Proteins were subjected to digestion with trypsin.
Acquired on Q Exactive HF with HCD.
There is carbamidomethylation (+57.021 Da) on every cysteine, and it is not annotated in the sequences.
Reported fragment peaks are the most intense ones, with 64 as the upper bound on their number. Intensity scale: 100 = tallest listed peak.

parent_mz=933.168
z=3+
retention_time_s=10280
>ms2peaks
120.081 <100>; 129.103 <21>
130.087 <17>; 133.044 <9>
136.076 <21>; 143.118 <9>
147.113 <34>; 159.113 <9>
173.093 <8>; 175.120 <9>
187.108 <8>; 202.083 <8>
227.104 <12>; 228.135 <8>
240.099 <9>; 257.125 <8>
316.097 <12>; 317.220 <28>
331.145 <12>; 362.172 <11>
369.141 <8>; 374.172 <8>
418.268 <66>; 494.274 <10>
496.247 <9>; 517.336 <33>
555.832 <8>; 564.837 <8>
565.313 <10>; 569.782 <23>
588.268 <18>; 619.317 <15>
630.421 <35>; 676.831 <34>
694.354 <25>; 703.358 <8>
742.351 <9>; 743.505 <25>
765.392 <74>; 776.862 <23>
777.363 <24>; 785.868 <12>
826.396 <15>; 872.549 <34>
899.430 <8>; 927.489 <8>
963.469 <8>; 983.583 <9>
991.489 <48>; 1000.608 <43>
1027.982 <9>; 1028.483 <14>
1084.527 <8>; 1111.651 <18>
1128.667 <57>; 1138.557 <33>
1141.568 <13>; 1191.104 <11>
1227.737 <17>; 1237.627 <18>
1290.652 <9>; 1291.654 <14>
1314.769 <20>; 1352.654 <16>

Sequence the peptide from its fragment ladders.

A neutral mass of 2796.482 Da follows from the precursor at m/z 933.168 with charge 3+.

y ions, from the C-terminus, starting at water plus a proton (19.018):
y1 147.113: +128.095 = K
y3 317.220: +170.107 = a gap that fits A + V, or G + L/I (order open)
y4 418.268: +101.048 = T
y5 517.336: +99.068 = V
y6 630.421: +113.085 = L/I
y7 743.505: +113.084 = L/I
y8 872.549: +129.044 = E
y9 1000.608: +128.059 = Q
y10 1128.667: +128.059 = Q
y11 1227.737: +99.070 = V
y12 1314.769: +87.032 = S
Last y -> MH+ (whole peptide): 1482.72 = residues not identified by this step

For the b series, read from the N-terminus and start from a proton (1.007):
b2 173.093: +172.086 = a gap that fits A + T (order open)
b ion 494.274: +321.181 = residues not identified by this step
b ion 565.313: +71.039 = A
b ion 694.354: +129.041 = E
b ion 765.392: +71.038 = A
b ion 991.489: +226.097 = a gap that fits E + P (order open)
b ion 1138.557: +147.068 = F
b ion 1237.627: +99.070 = V
b ion 1352.654: +115.027 = D

The complement of y 1314.769 lies 131.07 from b 1352.654: M

What the steps support is (172.086 Da)(321.181 Da)AEA(226.097 Da)FVDMSVQQELLVT(170.107 Da)K; they leave the rest open. I and L are not distinguished.

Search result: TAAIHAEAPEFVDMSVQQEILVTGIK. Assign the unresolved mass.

TA accounts for the 172.086 gap (calc. 172.085).
AIH accounts for the 321.181 gap (calc. 321.180).
PE accounts for the 226.097 gap (calc. 226.095).
GI accounts for the 170.107 gap (calc. 170.106).
Calculated mass 2796.437 Da; observed 2796.482 Da.

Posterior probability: 99%
Peak labels: imm. F 120.081; y1-H2O 129.103; y1-NH3 130.087; y1 147.113; y3++ 159.113; b2 173.093; int SV 187.108; int PE 227.104; int VQ 228.135; int QQ 257.125; y3 317.220; int FVD 362.172; int PEF 374.172; y4 418.268; b5 494.274; b10++ 496.247; y5 517.336; y10-H2O++ 555.832; y10++ 564.837; b6 565.313; b11++ 569.782; int PEFVD 588.268; b12++ 619.317; y6 630.421; b13++ 676.831; b7 694.354; b14++ 742.351; y7 743.505; b8 765.392; b15-H2O++ 776.862; b15-H2O++ isotope 777.363; b15++ 785.868; b16-H2O++ 826.396; y8 872.549; b17++ 899.430; parent-NH3+++ 927.489; b18++ 963.469; y9-NH3 983.583; b10 991.489; y9 1000.608; b19++ 1027.982; b19++ isotope 1028.483; b20++ 1084.527; y10 1128.667; b11 1138.557; y11 1227.737; b12 1237.627; y12 1314.769; b13 1352.654